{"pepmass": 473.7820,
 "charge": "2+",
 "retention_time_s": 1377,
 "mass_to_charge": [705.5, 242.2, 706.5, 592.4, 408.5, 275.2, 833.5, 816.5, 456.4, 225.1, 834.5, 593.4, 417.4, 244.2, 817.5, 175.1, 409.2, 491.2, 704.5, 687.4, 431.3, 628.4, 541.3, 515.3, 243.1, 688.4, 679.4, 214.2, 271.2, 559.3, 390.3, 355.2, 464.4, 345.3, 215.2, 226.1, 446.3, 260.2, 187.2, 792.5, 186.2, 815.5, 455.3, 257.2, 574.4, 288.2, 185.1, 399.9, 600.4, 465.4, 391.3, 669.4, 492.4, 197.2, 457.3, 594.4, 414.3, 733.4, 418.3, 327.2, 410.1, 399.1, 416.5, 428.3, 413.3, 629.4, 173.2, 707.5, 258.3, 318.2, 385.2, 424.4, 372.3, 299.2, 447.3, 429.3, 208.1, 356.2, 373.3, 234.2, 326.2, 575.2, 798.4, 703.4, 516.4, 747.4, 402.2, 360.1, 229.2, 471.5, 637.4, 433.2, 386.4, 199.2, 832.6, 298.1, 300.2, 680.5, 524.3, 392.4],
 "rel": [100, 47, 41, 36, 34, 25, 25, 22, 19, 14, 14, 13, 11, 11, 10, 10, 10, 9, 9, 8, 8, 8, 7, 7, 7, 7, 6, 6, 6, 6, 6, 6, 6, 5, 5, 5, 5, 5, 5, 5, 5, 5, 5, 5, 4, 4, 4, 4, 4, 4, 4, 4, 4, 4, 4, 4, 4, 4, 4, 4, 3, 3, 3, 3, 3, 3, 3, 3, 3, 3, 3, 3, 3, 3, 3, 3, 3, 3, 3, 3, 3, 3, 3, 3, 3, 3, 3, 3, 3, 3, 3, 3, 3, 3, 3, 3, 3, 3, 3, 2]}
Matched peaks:
y2: 275.2
y3: 390.3
y4: 491.2
y5: 592.4
y6: 705.5
y7: 833.5
y7 2+: 417.4
b2: 242.2
b3: 355.2
b4: 456.4
y2-H2O: 257.2
y5-H2O: 574.4
y6-H2O: 687.4
y7-NH3: 816.5
y7-H2O 2+: 408.5
b2-NH3: 225.1
a2: 214.2
a3: 327.2
b4 isotope: 457.3
y4 isotope: 492.4
y5 isotope: 593.4
y6 isotope: 706.5
y7-NH3 isotope: 817.5
y7 isotope: 834.5
First choice: IQITTDKK [very high, 99%]
Modifications: none; Backbone bonds with an ion: 6 of 7; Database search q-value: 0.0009; Stretches of unproven order: none

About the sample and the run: Sample details: organism: enrichment culture (Acetobacterium wieringae and Comamonas sp.); material: cells; medium: H2/bicarbonate minimal medium; treatment: isoprene; time: 10 days. Protein digestion was performed with trypsin. The instrument in this experiment was Orbitrap Fusion Lumos; ions were fragmented by HCD. Fragment m/z values are accurate only to about 0.5.